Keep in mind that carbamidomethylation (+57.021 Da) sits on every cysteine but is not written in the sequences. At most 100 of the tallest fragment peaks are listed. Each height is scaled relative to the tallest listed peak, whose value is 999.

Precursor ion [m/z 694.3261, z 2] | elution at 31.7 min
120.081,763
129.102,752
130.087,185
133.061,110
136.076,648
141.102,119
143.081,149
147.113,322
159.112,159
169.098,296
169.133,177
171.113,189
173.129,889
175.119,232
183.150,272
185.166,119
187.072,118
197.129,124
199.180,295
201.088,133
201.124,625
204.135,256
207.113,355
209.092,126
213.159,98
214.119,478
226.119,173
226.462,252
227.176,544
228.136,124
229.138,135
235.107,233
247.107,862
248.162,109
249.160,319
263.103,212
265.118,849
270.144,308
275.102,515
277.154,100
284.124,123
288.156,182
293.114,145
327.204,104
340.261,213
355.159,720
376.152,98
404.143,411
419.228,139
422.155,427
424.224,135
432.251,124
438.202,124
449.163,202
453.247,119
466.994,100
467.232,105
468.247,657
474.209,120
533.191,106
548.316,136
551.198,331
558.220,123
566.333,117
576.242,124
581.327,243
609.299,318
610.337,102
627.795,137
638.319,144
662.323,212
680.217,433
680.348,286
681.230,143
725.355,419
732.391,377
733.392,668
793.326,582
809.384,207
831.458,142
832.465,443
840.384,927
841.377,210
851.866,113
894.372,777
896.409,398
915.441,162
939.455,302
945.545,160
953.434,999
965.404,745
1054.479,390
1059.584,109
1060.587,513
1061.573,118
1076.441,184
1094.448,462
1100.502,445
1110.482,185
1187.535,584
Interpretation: SLSFGSEAAAYER
Estimated probability: 0.99
Close rivals: none
Chemical formula: C60H90N16O22
Calculated monoisotopic mass: 1386.6416 Da
Mass error: -2.8 ppm
Matched intensity: 22%
Observed mass: 1386.638 Da
Stretches of unproven order: S1-L2, E7-A8, A9-E12
Peak identities: 120.08 (immonium F); 136.08 (immonium Y); 173.13 (a2); 175.12 (y1); 201.12 (b2); 270.14 (b3-H2O); 288.16 (b3); 609.30 (y5); 662.32 (y6-H2O); 809.38 (y7); 896.41 (y8); 953.43 (y9); 1100.50 (y10); 1187.54 (y11)
Looks chimeric with: AAALNIVPTSTGAAK/2 at m/z 692.89, with 143.08 (b2); 147.11 (y1); 214.12 (b3); 327.20 (b4); 732.39 (y8); 831.46 (y9)

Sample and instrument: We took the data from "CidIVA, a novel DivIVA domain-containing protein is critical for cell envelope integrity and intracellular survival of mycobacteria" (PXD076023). Conditions of this sample: organism: Mycobacterium smegmatis; material: cell lysate immunoprecipitate; treatment: anti-FLAG pull-down; time: 12 h growth. Digestion of the proteins employed trypsin. Instrument = orbitrap; fragmentation = HCD.